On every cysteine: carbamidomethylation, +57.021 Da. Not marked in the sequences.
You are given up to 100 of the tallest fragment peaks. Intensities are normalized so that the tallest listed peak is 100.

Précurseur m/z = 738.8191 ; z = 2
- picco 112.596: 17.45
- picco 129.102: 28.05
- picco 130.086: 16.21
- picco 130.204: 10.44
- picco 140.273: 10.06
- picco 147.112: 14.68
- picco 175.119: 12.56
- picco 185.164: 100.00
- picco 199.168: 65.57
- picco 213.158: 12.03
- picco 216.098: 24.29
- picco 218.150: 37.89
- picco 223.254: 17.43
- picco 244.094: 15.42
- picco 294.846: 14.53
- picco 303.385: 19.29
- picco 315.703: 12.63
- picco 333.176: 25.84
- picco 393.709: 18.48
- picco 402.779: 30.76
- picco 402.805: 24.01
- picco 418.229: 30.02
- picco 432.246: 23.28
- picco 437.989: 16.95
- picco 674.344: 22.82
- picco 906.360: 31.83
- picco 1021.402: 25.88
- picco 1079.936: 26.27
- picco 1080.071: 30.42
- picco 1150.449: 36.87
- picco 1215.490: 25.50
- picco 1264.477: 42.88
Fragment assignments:
147.11	y1
218.15	y2
333.18	y3
432.25	y4
906.36	y8
1021.40	y9
1150.45	y10
1264.48	y11
213.16	b2
129.10	y1-H2O
130.09	y1-NH3
185.16	a2
216.10	internal NE-CO
244.09	internal NE
Call: LVNEDDDEDVDAK
Reliability: high
PTMs: none
Calculated monoisotopic mass: 1475.6264 Da
Precursor error: -1.8 ppm
Intensity explained: 52%
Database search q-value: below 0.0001
Organism: Schistosoma mansoni
Precursor neutral mass: 1475.624 Da

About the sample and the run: The sample derives from Schistosoma mansoni. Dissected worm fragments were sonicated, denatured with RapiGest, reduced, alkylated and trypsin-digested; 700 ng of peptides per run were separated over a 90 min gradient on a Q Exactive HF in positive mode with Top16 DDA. Conditions of this sample: material: esophageal fragment of adult worm; time: adult, 45 days after mouse infection. The proteins had been digested by trypsin. The peptides were measured on Q Exactive HF.